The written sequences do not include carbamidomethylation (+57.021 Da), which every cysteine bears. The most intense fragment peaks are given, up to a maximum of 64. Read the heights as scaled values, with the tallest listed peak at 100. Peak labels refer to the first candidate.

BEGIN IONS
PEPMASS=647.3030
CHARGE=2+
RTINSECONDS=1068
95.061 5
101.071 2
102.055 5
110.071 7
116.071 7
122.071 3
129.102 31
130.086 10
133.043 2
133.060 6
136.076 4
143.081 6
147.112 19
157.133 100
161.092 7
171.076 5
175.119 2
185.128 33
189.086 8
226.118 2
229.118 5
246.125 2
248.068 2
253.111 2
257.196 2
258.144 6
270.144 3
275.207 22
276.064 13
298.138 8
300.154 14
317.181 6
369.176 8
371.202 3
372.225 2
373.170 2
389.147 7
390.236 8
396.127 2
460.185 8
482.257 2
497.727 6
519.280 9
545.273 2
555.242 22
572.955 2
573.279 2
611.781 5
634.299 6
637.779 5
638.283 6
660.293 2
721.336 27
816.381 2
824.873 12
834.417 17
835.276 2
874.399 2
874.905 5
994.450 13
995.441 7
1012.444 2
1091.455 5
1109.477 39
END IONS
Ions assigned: 147.112 is y1, 275.207 is y2, 390.236 is y3, 519.280 is y4, 634.299 is y5, 721.336 is y6, 834.417 is y7, 994.450 is y8, 497.727 is y8++, 1109.477 is y9, 555.242 is y9++, 611.781 is y10++, 185.128 is b2, 300.154 is b3, 460.185 is b4, 129.102 is y1-H2O, 130.086 is y1-NH3, 257.196 is y2-H2O, 372.225 is y3-H2O, 1091.455 is y9-H2O, 157.133 is a2, 229.118 is internal-ID, 248.068 is internal-DC-CO, 276.064 is internal-DC, 373.170 is internal-EDK, 389.147 is internal-IDC, 102.055 is E immonium, 133.043 is C(cam) immonium
Suggested sequence: AIDCLSDEDKK (99%)
Modifications: only the fixed ones
Elemental formula: C52H88N14O22S
Theoretical neutral mass: 1292.5918 Da
Precursor error: -0.3 ppm
Matched intensity: 74%
Source protein: Exosome RNA helicase MTR4 (MTREX, P42285)
Residues: 427-437
Taxon: Homo sapiens
Neutral mass: 1292.591 Da
Order not fixed by the main ion series: none

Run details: This one is from Homo sapiens. The sample: strain: K562; treatment: none (nuclear proteome); extract: nuclear extract, FASP digest; method: label-free, SAX fractionation; fraction: SAX pH 4. The data were collected using HCD fragmentation.